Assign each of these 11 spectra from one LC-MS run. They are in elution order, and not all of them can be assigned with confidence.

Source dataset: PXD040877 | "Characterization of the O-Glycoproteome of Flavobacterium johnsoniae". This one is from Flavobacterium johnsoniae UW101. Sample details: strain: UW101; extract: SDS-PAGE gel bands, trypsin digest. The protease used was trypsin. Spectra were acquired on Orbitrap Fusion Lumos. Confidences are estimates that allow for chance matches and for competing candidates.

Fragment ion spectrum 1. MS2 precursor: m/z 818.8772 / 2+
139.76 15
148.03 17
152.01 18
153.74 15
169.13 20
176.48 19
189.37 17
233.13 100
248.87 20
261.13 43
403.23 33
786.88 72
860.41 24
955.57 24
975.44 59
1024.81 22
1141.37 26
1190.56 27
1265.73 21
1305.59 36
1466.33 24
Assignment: M[Oxidation]IADSKN[Deamidated]EAQEAGQK
Estimated confidence: 0.85
Theoretical neutral mass: 1635.7410 Da
Precursor mass error: -0.7 ppm
Interpreted peaks: a2 at 233.13 | b2 at 261.13 | y4 at 403.23 | precursor-CH4SO^2+ at 786.88 | y8 at 860.41 | y9 at 975.44 | y11 at 1190.56 | y12 at 1305.59

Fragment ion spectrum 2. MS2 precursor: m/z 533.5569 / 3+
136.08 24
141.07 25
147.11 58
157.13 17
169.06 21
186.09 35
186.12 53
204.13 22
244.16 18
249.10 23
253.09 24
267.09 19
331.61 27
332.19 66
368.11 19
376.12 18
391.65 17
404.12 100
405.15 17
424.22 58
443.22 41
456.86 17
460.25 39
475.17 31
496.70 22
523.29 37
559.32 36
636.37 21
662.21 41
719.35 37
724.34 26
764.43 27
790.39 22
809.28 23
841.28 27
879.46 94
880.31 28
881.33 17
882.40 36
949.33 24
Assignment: ANGEHEFAC[Carbamidomethyl]VQGQK + an aluminium ion in place of three protons (+23.958 Da) (site open)
Estimated confidence: 0.90
Interpreted peaks: y1 at 147.11 | b2-NH3 at 169.06 | b2 at 186.09 | b5^2+ at 267.09 | b6^2+ at 331.61 | y3 at 332.19 | y4-NH3 at 443.22 | y4 at 460.25 | y5 at 559.32 | b6 at 662.21 | y6 at 719.35 | y7 at 790.39 | b7 at 809.28 | b8 at 880.31

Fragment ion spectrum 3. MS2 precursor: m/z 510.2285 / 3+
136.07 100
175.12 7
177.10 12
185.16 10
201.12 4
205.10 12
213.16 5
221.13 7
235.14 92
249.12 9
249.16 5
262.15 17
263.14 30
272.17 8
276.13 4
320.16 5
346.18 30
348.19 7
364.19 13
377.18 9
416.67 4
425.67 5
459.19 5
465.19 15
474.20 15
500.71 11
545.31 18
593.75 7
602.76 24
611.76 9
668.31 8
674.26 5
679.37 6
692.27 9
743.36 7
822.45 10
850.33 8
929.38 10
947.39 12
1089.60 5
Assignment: YVTFAPSAPGHDSR with an aluminium ion in place of three protons (+23.958 Da); the site is not settled
Estimated confidence: 0.90
Interpreted peaks: Y immonium at 136.07 | y1 at 175.12 | int VT at 201.12 | int TF-CO at 221.13 | a2 at 235.14 | int TF at 249.12 | y2 at 262.15 | b2 at 263.14 | int TFA at 320.16 | b3-H2O at 346.18 | int VTF at 348.19 | b3 at 364.19 | y8-H2O^2+ at 416.67 | y8^2+ at 425.67 | y9-H2O^2+ at 465.19 | y9^2+ at 474.20 | y10-H2O^2+ at 500.71 | y6-H2O at 674.26 | y6 at 692.27 | y8 at 850.33 | y9-H2O at 929.38 | y9 at 947.39

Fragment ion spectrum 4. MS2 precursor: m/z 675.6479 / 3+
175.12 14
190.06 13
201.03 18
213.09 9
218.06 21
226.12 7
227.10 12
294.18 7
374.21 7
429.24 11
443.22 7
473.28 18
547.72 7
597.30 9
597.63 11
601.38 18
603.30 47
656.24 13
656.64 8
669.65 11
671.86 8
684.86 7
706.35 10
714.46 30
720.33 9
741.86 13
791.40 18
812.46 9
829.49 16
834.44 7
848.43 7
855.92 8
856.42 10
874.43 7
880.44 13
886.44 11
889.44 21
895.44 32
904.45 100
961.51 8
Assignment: GC[Carbamidomethyl]PEVSSQALEDLKVQAR with a calcium ion in place of two protons (+37.947 Da) (unlocalised)
Estimated confidence: 0.90
Interpreted peaks: y1 at 175.12 | a2 at 190.06 | b2 at 218.06 | int PE at 227.10 | y3 at 374.21 | y4 at 473.28 | y5 at 601.38 | y16^3+ at 603.30 | y17^3+ at 656.64 | precursor-H2O^3+ at 669.65 | y6 at 714.46 | y13^2+ at 741.86 | y14^2+ at 791.40 | y7-NH3 at 812.46 | y7 at 829.49 | y15^2+ at 855.92 | y15^2+ 13C at 856.42 | y16-H2O^2+ at 895.44 | y16^2+ at 904.45

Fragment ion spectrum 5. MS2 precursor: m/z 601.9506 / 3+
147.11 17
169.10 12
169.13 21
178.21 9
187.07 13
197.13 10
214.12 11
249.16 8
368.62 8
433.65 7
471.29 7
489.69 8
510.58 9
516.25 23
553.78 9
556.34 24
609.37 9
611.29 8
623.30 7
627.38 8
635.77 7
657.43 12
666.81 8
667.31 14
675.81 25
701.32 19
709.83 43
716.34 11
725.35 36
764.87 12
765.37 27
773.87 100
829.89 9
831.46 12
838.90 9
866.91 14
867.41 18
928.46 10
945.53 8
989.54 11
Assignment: AGEPVEDELAQAPALQK + a calcium ion in place of two protons (+37.947 Da) (site open)
Estimated confidence: 0.90
Interpreted peaks: y1 at 147.11 | int AP at 169.10 | int PV-CO at 169.13 | int GE at 187.07 | int PV at 197.13 | y14^3+ at 516.25 | y10^2+ at 553.78 | y5 at 556.34 | y11^2+ at 611.29 | y6 at 627.38 | y12-H2O^2+ at 666.81 | y12^2+ at 675.81 | y13-H2O^2+ at 716.34 | y13^2+ at 725.35 | y14-H2O^2+ at 764.87 | y14^2+ at 773.87 | y15-NH3^2+ at 829.89 | y16^2+ at 866.91 | y16^2+ 13C at 867.41

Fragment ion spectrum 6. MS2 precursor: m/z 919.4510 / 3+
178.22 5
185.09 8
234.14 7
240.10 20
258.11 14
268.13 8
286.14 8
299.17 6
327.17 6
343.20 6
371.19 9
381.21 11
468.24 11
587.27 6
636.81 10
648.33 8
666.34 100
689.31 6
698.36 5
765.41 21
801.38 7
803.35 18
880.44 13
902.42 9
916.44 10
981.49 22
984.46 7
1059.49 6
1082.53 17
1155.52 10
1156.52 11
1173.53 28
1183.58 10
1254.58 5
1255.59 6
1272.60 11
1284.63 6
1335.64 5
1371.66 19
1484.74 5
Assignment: [Acetyl]-NTITKTDADGNVISTTTTDVPTSFSK
Estimated confidence: 0.90
Theoretical neutral mass: 2755.3400 Da
Precursor mass error: -3.2 ppm
Interpreted peaks: y2 at 234.14 | b2-H2O at 240.10 | b2 at 258.11 | int PTS-H2O at 268.13 | int PTS at 286.14 | a3 at 343.20 | b3 at 371.19 | y3 at 381.21 | y4 at 468.24 | b11^2+ at 587.27 | b12^2+ at 636.81 | y6-H2O at 648.33 | y6 at 666.34 | y7 at 765.41 | y8 at 880.44 | y9 at 981.49 | b9-H2O at 984.46 | b10 at 1059.49 | y10 at 1082.53 | b11-H2O at 1155.52 | b11-NH3 at 1156.52 | b11 at 1173.53 | y11 at 1183.58 | b12-H2O at 1254.58 | b12-NH3 at 1255.59 | b12 at 1272.60 | y12 at 1284.63 | y13 at 1371.66 | y14 at 1484.74

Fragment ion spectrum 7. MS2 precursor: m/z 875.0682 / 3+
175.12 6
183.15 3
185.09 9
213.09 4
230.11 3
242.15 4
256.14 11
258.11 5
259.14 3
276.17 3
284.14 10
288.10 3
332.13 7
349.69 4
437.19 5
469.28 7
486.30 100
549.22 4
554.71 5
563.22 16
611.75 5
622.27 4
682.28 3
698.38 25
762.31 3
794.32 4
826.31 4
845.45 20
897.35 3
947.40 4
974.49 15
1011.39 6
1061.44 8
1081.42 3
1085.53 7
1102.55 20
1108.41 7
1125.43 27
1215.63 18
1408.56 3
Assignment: [Delta:H(2)C(2)]-TGM[Oxidation]GDGQHANNPWLQEFPDPITR
Estimated confidence: 0.80
Interpreted peaks: y1 at 175.12 | b2 at 185.09 | int PD at 213.09 | int QE-CO at 230.11 | int LQ at 242.15 | int PW-CO at 256.14 | int QE at 258.11 | y2-NH3 at 259.14 | y2 at 276.17 | int PW at 284.14 | b3 at 332.13 | y6^2+ at 349.69 | int HANN at 437.19 | y4-NH3 at 469.28 | y4 at 486.30 | b11-NH3^2+ at 554.71 | b11^2+ at 563.22 | b12^2+ at 611.75 | y6 at 698.38 | b8-CH4SO at 762.31 | b8 at 826.31 | y7 at 845.45 | b9 at 897.35 | b10-CH4SO at 947.40 | y8 at 974.49 | b10 at 1011.39 | b11-CH4SO at 1061.44 | y9-NH3 at 1085.53 | y9 at 1102.55 | b11-NH3 at 1108.41 | b11 at 1125.43 | y10 at 1215.63 | b13 at 1408.56

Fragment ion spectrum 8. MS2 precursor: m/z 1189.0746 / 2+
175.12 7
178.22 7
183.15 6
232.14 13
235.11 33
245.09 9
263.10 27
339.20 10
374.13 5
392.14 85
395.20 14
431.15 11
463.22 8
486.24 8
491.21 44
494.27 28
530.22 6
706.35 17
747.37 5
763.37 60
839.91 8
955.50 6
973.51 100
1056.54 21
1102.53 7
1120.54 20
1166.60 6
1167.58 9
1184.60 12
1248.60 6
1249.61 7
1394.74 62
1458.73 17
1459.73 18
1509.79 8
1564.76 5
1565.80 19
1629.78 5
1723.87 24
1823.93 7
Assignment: [Acetyl]-GYEVVGTGNPIQM[Oxidation]PIGPDVYGR
Estimated confidence: 0.90
Theoretical neutral mass: 2376.1420 Da
Precursor mass error: -3.1 ppm
Interpreted peaks: y1 at 175.12 | y2 at 232.14 | a2 at 235.11 | b2-H2O at 245.09 | b2 at 263.10 | int PIQ at 339.20 | b3-H2O at 374.13 | b3 at 392.14 | y3 at 395.20 | a4 at 463.22 | int PIQM[Oxidation] at 486.24 | b4 at 491.21 | y4 at 494.27 | y6 at 706.35 | y7 at 763.37 | y9-H2O at 955.50 | y9 at 973.51 | y10-CH4SO at 1056.54 | y10-H2O at 1102.53 | y10 at 1120.54 | y11-CH4SO at 1184.60 | y11 at 1248.60 | y11 13C at 1249.61 | y13-CH4SO at 1394.74 | y13 at 1458.73 | y13 13C at 1459.73 | y15-CH4SO at 1565.80 | y17-CH4SO at 1723.87

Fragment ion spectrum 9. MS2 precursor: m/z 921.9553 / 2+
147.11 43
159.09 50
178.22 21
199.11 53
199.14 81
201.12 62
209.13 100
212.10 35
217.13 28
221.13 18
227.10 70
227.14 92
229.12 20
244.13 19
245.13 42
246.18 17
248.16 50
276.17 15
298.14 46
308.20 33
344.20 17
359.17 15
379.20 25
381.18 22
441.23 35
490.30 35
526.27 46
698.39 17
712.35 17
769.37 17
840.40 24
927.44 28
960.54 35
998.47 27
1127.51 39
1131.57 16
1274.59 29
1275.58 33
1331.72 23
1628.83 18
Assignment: [Delta:H(2)C(2)]-VTVDKFEASAGWFMTK
Estimated confidence: 0.90
Theoretical neutral mass: 1841.9022 Da
Precursor mass error: -3.3 ppm
Interpreted peaks: y1 at 147.11 | W immonium at 159.09 | a2 at 199.14 | int TV at 201.12 | b2-H2O at 209.13 | b2 at 227.14 | int DK at 244.13 | y2 at 248.16 | int KF at 276.17 | b3-H2O at 308.20 | y3 at 379.20 | b4 at 441.23 | y4 at 526.27 | b6-H2O at 698.39 | y5 at 712.35 | y6 at 769.37 | y7 at 840.40 | y8 at 927.44 | y9 at 998.47 | y10 at 1127.51 | b11 at 1131.57 | y11 at 1274.59

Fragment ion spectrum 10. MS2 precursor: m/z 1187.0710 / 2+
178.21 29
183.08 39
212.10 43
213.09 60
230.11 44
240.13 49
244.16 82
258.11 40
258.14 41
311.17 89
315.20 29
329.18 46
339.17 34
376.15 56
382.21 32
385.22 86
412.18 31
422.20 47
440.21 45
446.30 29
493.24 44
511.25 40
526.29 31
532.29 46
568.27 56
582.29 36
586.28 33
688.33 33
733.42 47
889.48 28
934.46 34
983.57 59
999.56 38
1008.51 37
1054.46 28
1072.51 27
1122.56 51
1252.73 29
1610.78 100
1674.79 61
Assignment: EAGVTAGLPDYINGW[Dioxidation]GFM[Oxidation]VVTK
Estimated confidence: 0.35
Interpreted peaks: b2-H2O at 183.08 | a3 at 230.11 | int GVT-H2O at 240.13 | b3 at 258.11 | int GVT at 258.14 | int AGVT at 329.18 | b4-H2O at 339.17 | int PDY at 376.15 | b5-H2O at 440.21 | y4 at 446.30 | b6-H2O at 511.25 | b7-H2O at 568.27 | b7 at 586.28 | y7-CH4SO at 733.42 | y9-CH4SO at 1008.51 | y9 at 1072.51 | y21^2+ at 1122.56 | y14 at 1674.79

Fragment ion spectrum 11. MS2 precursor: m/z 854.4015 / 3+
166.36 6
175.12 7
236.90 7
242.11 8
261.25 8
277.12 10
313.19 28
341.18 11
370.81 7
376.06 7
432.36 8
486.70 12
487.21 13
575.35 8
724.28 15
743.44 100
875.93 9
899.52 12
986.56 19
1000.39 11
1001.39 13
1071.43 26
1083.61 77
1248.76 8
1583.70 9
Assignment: SGNLNVDEFAFEMPSGVPASLLSR with an aluminium ion in place of three protons (+23.958 Da); the site is not settled
Estimated confidence: 0.40
Interpreted peaks: y1 at 175.12 | int PSG at 242.11 | int EF at 277.12 | int PSGV at 341.18 | y5 at 575.35 | b7 at 724.28 | y7 at 743.44 | y9 at 899.52 | y10 at 986.56 | b9 at 1000.39 | b9 13C at 1001.39 | b10 at 1071.43 | y11 at 1083.61